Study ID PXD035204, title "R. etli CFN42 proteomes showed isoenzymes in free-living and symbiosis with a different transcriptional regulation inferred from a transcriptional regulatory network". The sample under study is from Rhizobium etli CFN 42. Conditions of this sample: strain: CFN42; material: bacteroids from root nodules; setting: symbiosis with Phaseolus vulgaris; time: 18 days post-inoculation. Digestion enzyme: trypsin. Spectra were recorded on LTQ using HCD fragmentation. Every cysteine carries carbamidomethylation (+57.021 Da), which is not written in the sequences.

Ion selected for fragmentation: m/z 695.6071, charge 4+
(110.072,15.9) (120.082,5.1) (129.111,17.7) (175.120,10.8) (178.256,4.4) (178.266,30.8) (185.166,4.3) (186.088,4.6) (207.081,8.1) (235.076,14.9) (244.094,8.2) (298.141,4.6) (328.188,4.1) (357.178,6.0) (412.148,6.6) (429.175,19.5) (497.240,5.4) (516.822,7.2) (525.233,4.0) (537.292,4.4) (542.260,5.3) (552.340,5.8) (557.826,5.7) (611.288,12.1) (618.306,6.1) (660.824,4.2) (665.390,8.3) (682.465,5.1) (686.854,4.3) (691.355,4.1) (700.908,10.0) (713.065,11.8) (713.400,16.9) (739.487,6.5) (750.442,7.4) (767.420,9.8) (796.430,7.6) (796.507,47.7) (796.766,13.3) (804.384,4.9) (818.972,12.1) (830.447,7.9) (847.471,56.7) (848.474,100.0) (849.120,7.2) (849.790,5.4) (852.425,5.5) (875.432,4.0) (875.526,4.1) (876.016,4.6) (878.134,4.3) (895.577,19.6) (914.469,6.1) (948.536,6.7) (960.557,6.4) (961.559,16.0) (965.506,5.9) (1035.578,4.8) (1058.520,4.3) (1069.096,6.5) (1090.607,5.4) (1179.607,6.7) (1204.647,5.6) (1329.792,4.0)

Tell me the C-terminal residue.
That is arginine (R).

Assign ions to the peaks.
[(110.072, "imm H"), (175.120, "y(1)"), (207.081, "a(2)"), (235.076, "b(2)"), (298.141, "int(APE)"), (516.822, "y(10) 2+"), (552.340, "y(11) 2+"), (665.390, "y(13) 2+"), (682.465, "y(6)"), (691.355, "precursor-NH3 4+"), (700.908, "y(14) 2+"), (713.065, "y(21) 3+"), (713.400, "y(21) 3+ M+1"), (739.487, "y(7)"), (750.442, "y(15) 2+"), (767.420, "y(22) 3+"), (796.430, "y(23) 3+"), (796.507, "y(8)"), (796.766, "y(23) 3+ M+1"), (818.972, "y(16) 2+"), (849.120, "y(25) 3+"), (878.134, "y(26) 3+"), (895.577, "y(9)"), (1069.096, "y(21) 2+")]

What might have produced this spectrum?
M(ox)SGTSYGACVLHVAPEAHVGGPLALLR
Conf.: firm, 99%
Looks chimeric with: ANNEIPLDSFIR, 2+, precursor 694.86. Ions: b(2) 186.088, b(4) 429.175, b(5) 542.260, y(7) 847.471, y(8) 960.557